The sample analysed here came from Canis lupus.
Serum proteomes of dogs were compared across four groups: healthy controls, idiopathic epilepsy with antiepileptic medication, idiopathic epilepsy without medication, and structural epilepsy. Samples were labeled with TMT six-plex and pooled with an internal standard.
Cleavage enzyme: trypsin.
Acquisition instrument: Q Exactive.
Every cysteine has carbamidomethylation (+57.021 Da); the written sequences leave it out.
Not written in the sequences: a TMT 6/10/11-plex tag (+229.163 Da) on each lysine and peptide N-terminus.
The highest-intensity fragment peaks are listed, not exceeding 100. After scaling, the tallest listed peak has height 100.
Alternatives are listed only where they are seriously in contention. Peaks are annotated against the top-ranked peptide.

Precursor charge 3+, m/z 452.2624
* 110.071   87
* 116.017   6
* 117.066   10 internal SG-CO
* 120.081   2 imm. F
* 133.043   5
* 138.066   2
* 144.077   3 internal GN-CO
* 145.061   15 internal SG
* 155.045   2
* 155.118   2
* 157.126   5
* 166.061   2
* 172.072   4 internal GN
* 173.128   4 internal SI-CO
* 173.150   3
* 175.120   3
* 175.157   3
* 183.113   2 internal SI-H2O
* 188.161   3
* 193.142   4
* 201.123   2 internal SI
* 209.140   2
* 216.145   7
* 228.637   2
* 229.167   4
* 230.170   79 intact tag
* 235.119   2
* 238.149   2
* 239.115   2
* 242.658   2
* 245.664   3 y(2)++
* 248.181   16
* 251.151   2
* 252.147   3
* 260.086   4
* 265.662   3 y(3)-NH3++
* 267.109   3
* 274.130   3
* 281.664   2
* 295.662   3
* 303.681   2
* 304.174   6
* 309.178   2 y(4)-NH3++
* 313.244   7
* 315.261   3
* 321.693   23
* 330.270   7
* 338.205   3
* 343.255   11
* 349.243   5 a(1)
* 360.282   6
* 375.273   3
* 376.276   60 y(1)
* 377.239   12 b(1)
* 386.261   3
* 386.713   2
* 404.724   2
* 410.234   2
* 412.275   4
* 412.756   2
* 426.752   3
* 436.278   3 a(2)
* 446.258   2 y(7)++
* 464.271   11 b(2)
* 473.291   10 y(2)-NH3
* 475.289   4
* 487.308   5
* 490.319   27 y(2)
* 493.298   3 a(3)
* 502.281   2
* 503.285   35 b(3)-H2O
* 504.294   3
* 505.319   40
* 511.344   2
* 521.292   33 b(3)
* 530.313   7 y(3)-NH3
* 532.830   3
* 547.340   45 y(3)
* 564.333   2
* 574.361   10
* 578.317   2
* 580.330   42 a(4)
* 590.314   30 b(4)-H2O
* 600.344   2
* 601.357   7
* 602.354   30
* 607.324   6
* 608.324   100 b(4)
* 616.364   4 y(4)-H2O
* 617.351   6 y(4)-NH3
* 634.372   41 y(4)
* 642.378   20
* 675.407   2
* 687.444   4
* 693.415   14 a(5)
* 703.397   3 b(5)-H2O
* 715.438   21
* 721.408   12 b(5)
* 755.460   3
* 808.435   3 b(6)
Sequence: FSGSISGNK
Assignment confidence: 0.99
Formula: C54[13C]8H101N13[15N]2O18
Precursor error: -0.3 ppm
Matched intensity: 59%
Bonds covered: 8 of 8
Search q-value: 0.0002
Precursor neutral mass: 1353.765 Da
Residues the ladder does not order: none
Another precursor seems to contribute: LCVLHEK/3 at m/z 452.94, with 505.319 y(2); 602.354 b(3); 642.378 y(3); 715.438 b(4); 755.460 y(4)